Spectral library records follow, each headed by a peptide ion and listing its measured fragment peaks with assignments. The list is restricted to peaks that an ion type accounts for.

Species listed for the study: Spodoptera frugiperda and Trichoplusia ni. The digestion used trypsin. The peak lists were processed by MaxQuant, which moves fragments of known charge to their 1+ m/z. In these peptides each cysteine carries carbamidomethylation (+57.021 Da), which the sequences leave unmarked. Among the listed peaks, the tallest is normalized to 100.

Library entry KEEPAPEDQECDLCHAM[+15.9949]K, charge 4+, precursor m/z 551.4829
110.072 42 imm H
129.102 100 y1-18
130.086 21 y1-17
133.043 24 imm C(cam)
147.113 32 y1
230.150 11 a2
240.134 15 b2-18
258.145 13 b2
294.148 18 y2
301.187 15 y3-64
342.130 39 internal-PED
365.186 18 y3
369.179 26 b3-18
387.187 54 b3
438.245 14 y4-64
470.190 12 internal-PEDQ
484.240 33 b4
502.246 20 y4
527.285 12 a5
537.265 23 b5-18
555.278 94 b5
581.222 8 y9-18^2+
598.276 14 y5-64
662.273 19 y5
711.365 9 y6-64
775.365 10 y6
826.390 16 y7-64
890.391 12 y7
986.418 26 y8-64
1050.415 21 y8
1179.462 8 y9
1290.496 21 y10-17
ID confidence: 99%

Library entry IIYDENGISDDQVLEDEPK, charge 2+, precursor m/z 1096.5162
129.102 18 y1-18
136.076 54 imm Y
147.113 17 y1
199.180 100 a2
226.155 11 y2-18
227.175 70 b2
244.093 11 internal-EN
244.165 63 y2
245.077 15 internal-DE
279.097 27 internal-YD
285.155 9 internal-NGI
343.161 21 internal-DQV
355.198 31 y3-18
358.161 10 internal-LED
359.120 11 internal-DEN
408.140 18 internal-YDE
488.237 25 y4
522.185 10 internal-YDEN
617.278 34 y5
730.362 46 y6
788.350 12 b7-17
805.371 10 b7
829.428 12 y7
957.484 18 y8
1072.512 19 y9
1187.545 15 y10
1274.574 82 y11
1387.654 11 y12
1444.672 14 y13
1558.713 15 y14
ID confidence: 99%

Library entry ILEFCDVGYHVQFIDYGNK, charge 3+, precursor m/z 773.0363
110.072 15 imm H
120.081 33 imm F
129.102 32 y1-18
130.086 8 y1-17
133.043 13 imm C(cam)
136.076 23 imm Y
147.113 14 y1
199.181 100 a2
215.139 12 internal-LE-28
227.175 50 b2
237.136 4 internal-HV
243.133 14 internal-LE
244.131 6 y2-17
261.156 15 y2
276.065 13 internal-CD
308.106 5 internal-FC
318.177 19 y3
356.218 10 b3
358.151 7 internal-GYH
423.133 9 internal-FCD
457.219 7 internal-VGYH
481.241 39 y4
596.267 17 y5
709.353 7 y6
856.419 11 y7
967.453 10 y8-17
984.478 13 y8
1083.545 15 y9
1220.604 20 y10
1383.665 4 y11
1440.692 20 y12
1539.766 11 y13
1654.783 6 y14
1814.814 8 y15
2090.935 3 y17
ID confidence: 99%

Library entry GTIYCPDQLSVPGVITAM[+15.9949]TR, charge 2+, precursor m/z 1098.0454
133.043 6 imm C(cam)
136.076 17 imm Y
175.119 10 y1
254.150 46 b3-18
272.160 15 b3
276.167 3 y2
341.146 34 internal-PDQ
373.117 5 internal-CPD
407.228 8 a4
435.225 8 b4
454.230 11 internal-PDQL
494.236 4 y4
501.176 8 internal-CPDQ
531.289 7 y5-64
541.264 3 internal-PDQLS
577.241 5 b5-18
595.288 8 y5
644.373 6 y6-64
708.370 8 y6
897.515 100 y9-64
961.513 91 y9
996.583 11 y10-64
1060.587 8 y10
1083.618 34 y11-64
1147.614 25 y11
1196.704 15 y12-64
1260.700 8 y12
1324.763 10 y13-64
1388.758 5 y13
1439.776 3 y14-64
1503.780 3 y14
1536.839 54 y15-64
1600.838 26 y15
1696.860 7 y16-64
1760.863 3 y16
ID confidence: 99%